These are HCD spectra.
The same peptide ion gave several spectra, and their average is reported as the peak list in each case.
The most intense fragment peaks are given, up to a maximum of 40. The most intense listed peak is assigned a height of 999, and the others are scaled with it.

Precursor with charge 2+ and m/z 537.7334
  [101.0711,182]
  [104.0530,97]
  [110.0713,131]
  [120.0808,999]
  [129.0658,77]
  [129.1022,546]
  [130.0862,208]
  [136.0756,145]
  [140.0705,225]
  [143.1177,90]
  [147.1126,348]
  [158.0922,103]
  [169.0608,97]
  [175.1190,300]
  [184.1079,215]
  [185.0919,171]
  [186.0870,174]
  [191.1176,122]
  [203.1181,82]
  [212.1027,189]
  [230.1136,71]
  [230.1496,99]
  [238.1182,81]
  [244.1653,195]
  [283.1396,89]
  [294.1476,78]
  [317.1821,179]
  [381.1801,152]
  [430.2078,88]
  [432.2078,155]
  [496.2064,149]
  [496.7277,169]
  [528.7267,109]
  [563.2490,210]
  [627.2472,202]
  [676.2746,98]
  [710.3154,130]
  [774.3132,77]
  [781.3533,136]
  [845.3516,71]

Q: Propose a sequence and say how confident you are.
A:
  QTAFMDSM(+15.99)K - 0.99

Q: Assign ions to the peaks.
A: 101.07 = a1, 104.05 = imm(M), 120.08 = imm(F), 129.10 = y1-H2O, 130.09 = y1-NH3, 147.11 = y1, 212.10 = b2-H2O, 230.11 = b2, 230.15 = y2-CH4SO, 283.14 = b3-H2O, 294.15 = y2, 317.18 = y3-CH4SO, 381.18 = y3, 430.21 = b4-H2O, 432.21 = y4-CH4SO, 496.21 = y4, 528.73 = precursor-H2O^2, 563.25 = y5-CH4SO, 627.25 = y5, 676.27 = b6-H2O, 710.32 = y6-CH4SO, 774.31 = y6, 781.35 = y7-CH4SO, 845.35 = y7

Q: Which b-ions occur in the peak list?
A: b2.